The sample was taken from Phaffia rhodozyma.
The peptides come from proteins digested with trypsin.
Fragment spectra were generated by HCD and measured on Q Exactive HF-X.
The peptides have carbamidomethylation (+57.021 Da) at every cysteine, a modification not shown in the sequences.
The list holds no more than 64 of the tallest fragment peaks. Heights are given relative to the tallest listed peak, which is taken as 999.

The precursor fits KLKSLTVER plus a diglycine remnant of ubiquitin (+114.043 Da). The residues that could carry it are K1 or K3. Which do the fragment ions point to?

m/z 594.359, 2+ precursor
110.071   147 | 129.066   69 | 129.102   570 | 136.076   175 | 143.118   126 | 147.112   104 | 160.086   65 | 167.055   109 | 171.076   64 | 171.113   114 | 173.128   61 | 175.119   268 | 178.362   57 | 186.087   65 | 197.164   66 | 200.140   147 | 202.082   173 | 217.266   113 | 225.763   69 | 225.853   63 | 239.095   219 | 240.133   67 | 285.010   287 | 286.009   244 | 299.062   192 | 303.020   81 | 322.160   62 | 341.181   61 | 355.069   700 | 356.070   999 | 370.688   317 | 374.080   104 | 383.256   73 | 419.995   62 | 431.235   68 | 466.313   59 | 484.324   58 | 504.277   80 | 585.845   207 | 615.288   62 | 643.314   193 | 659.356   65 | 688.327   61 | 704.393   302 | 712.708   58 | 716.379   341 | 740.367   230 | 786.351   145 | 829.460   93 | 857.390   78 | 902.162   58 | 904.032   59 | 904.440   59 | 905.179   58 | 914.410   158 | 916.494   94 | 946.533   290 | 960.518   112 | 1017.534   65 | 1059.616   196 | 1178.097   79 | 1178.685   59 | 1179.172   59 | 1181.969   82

It sits on K3: KLK(+114.04)SLTVER. K3 fits y7 at 946.533 and y8 at 1059.616; the alternative, K1, fails to.

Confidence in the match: high
Matched peaks: y6 (704.39), y7 (946.53), y1 (175.12), parent-NH3++ (585.85), y8 (1059.62), y4 (504.28), b3-H2O (466.31), b3 (484.32)
Another precursor seems to contribute: SGGAGAGNGYYGR/2 at m/z 593.77, with b3 (202.08), y5 (615.29), y7 (786.35), y8 (857.39), y9 (914.41)